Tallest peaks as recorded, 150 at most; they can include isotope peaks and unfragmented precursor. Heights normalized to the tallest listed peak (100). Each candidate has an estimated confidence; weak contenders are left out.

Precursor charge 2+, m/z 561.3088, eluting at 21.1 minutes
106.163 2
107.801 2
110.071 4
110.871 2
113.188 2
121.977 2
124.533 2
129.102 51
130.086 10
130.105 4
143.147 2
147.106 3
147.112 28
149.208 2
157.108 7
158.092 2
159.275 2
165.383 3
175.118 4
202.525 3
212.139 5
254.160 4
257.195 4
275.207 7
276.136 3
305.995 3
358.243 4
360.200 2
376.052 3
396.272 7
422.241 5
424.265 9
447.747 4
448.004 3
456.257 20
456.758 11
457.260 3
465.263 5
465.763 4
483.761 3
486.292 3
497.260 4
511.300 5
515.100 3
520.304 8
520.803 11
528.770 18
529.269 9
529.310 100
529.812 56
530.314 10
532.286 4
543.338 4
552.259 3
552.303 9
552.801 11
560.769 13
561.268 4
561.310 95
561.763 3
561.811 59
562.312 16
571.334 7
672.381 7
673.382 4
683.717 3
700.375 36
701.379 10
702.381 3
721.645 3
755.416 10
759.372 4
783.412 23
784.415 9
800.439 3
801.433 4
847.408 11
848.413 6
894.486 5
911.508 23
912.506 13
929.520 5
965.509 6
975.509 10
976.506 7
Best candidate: RPGIFEM(+15.99)KK [99%]
PTMs: oxidation on M7
Chemical formula: C50H84N14O13S
Calculated mass: 1120.6063 Da
Matched intensity: 74%
Bond coverage: 7 of 8
Species: Flavobacterium johnsoniae
Precursor neutral mass: 1120.603 Da
Peak annotations:
147.112  y1
275.207  y2
422.241  y3
965.509  y8
254.160  b2
424.265  b4
571.334  b5
700.375  b6
847.408  b7
975.509  b8
129.102  y1-H2O
130.086  y1-NH3
257.195  y2-H2O
358.243  y3-CH4SO
783.412  b7-CH4SO
911.508  b8-CH4SO
396.272  a4
543.338  a5
672.381  a6
529.310  precursor-CH4SO 2+
552.303  precursor-H2O 2+
552.801  precursor-NH3 2+
561.310  precursor 2+
130.105  y1-H2O isotope
529.812  precursor-CH4SO 2+ isotope
530.314  precursor-CH4SO 2+ 2nd isotope
561.811  precursor 2+ isotope
562.312  precursor 2+ 2nd isotope
673.382  a6 isotope
701.379  b6 isotope
702.381  b6 2nd isotope
784.415  b7-CH4SO isotope
848.413  b7 isotope
912.506  b8-CH4SO isotope
976.506  b8 isotope

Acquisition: Taxonomy: Flavobacterium johnsoniae UW101. Sample details: strain: UW101; extract: SDS-PAGE gel bands, trypsin digest. Digestion protease: trypsin. Analysis was carried out on Orbitrap Fusion Lumos.